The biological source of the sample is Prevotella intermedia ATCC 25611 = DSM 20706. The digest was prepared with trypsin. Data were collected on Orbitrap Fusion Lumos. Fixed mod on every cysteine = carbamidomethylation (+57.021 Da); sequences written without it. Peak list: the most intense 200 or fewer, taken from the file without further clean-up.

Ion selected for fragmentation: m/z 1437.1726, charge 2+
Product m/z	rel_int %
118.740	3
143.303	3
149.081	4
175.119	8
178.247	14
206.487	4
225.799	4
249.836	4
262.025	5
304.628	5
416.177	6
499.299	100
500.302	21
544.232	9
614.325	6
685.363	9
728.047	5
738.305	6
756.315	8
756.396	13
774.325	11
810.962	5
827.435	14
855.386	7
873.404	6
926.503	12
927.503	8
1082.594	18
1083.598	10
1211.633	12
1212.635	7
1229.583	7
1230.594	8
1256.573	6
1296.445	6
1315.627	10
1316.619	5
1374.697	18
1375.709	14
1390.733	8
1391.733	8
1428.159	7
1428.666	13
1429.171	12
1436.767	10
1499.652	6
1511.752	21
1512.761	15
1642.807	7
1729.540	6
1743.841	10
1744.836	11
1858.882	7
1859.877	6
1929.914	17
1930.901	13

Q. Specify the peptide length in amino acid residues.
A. 29 residues long.

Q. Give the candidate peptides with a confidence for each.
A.
* AGDTAQTEVAADTMHYEGVVAAADGPGIR, probability 99%

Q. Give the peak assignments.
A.
175.119  y1
416.177  b5
499.299  y5
500.302  y5 13C
544.232  b6
614.325  y6
685.363  y7
756.315  b8-H2O
756.396  y8
774.325  b8
827.435  y9
855.386  b9-H2O
873.404  b9
926.503  y10
927.503  y10 13C
1082.594  y12
1083.598  y12 13C
1211.633  y13
1212.635  y13 13C
1229.583  y24++
1315.627  y26++
1374.697  y14
1375.709  y14 13C
1428.159  precursor-H2O++
1428.666  precursor-H2O++ 13C
1429.171  precursor-H2O++ 13C2
1499.652  b15
1511.752  y15
1512.761  y15 13C
1642.807  y16
1743.841  y17
1744.836  y17 13C
1858.882  y18
1859.877  y18 13C
1929.914  y19
1930.901  y19 13C

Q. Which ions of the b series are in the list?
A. b5, b6, b8, b9 and b15.

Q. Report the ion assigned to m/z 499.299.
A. The ion at m/z 499.299 is y5, corresponding to the last 5 residues (GPGIR), charge 1+.

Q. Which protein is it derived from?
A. Copper resistance protein NlpE (CTI16_06605, A0A1P8JJZ6), residues 29 to 57; it is shared, with other genes numbering 3.

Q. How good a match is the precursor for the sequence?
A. Theory gives m/z 1437.1722; the error is then +0.3 ppm.